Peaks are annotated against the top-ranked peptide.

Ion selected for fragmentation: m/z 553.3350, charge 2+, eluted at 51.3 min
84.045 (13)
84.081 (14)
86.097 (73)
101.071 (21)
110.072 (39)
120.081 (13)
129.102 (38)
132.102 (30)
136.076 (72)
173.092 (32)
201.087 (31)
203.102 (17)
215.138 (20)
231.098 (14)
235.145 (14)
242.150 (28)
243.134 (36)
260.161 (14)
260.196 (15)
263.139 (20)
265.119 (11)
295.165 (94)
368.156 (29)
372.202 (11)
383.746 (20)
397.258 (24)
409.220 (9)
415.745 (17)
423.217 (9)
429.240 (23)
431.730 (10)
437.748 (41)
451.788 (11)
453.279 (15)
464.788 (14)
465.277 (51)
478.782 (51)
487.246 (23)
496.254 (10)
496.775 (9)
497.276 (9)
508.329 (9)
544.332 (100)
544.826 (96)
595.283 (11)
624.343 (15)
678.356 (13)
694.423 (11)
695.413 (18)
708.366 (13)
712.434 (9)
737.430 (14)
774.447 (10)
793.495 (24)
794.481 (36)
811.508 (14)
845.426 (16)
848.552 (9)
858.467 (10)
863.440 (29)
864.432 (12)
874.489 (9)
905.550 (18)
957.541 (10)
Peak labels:
y(1) +L	132.102
y(2) +Y	295.165
y(7)	848.552
b(6)	712.434
b(7) +V	811.508
b(4)-NH3	497.276
b(6)-H2O	694.423
b(6)-NH3	695.413
b(7)-H2O	793.495
b(7)-NH3	794.481
b(7)-H2O²⁺	397.258
b(8)-NH3	957.541
b(8)-H2O²⁺	478.782
a(1)	101.071
p-H2O²⁺	544.332
p-NH3²⁺	544.826
internal VY-CO	235.145
internal VY	263.139
immonium E-H2O	84.045
immonium K-NH3	84.081
immonium L/I	86.097
immonium Y	136.076
Proposed peptides:
- QEKKVVVYL (probable, 95%)
Cleavages seen: 4 of 8 | Protein's organism: Homo sapiens | Precursor neutral mass: 1104.655 Da | Order taken from the database: Q1-E2, K3-V6
Probably co-isolated: TEHINIHQL, 2+, precursor 552.79. Ions: b(2) 231.098, y(2) 260.161, b(3) 368.156, b(5) 595.283, y(5) 624.343, b(6) 708.366, y(6) 737.430, b(7) 845.426, y(7) 874.489

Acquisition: The material is from Homo sapiens. Sample details: strain: HMy2.C1R transfected with HLA-B*40:02; material: B lymphoblastoid cells; extract: HLA class I-bound peptides (W6/32 immunoaffinity, acid elution). Enzyme field: none; sample not digested. The fragmentation method was HCD, and the measurements were made on Q Exactive.